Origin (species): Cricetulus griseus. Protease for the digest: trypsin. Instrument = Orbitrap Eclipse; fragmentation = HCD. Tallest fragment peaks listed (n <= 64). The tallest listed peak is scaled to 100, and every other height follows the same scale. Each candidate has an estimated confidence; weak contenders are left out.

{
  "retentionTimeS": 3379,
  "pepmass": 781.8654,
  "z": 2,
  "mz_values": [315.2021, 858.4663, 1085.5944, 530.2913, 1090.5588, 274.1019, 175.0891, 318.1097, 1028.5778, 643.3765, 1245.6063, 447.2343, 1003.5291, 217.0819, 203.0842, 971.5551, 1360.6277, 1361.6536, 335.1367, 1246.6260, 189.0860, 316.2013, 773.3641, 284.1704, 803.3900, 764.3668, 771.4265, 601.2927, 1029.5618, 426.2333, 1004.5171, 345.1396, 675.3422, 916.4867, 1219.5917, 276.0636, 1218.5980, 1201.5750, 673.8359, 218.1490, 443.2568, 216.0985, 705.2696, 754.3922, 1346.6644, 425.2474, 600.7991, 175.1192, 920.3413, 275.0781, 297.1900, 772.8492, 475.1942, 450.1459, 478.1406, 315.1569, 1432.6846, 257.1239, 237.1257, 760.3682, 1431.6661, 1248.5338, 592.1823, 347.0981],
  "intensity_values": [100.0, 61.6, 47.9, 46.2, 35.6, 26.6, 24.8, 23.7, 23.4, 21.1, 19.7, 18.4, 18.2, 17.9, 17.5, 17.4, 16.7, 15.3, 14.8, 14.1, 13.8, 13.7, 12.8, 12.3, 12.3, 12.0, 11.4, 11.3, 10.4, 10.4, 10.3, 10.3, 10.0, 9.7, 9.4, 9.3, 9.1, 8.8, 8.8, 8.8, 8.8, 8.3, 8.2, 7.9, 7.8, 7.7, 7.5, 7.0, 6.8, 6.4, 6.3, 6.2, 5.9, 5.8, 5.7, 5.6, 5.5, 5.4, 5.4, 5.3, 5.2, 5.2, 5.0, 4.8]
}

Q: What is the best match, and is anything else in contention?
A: SEGAQSSLQEVYHK [0.90]

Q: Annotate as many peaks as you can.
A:
m/z 189.09: a2
m/z 217.08: b2
m/z 257.12: internal-GAQ
m/z 274.10: b3
m/z 284.17: y2
m/z 345.14: b4
m/z 447.23: y3
m/z 600.80: y10-H2O²⁺
m/z 601.29: y10-NH3²⁺
m/z 673.84: y12²⁺
m/z 675.34: y5
m/z 773.36: precursor-NH3²⁺
m/z 916.49: y7
m/z 1003.53: y8
m/z 1090.56: y9
m/z 1201.58: y10-NH3
m/z 1218.60: y10
m/z 1219.59: y10 iso1
m/z 1346.66: y12

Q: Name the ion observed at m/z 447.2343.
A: The peak at m/z 447.2343 is the ion y3, which here means the last 3 residues (YHK), charge 1+.

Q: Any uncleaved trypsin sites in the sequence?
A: None were missed.

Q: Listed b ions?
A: b2, b3 and b4.

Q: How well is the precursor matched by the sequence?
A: From the calculated m/z, 781.8759, an error of -13.4 ppm follows.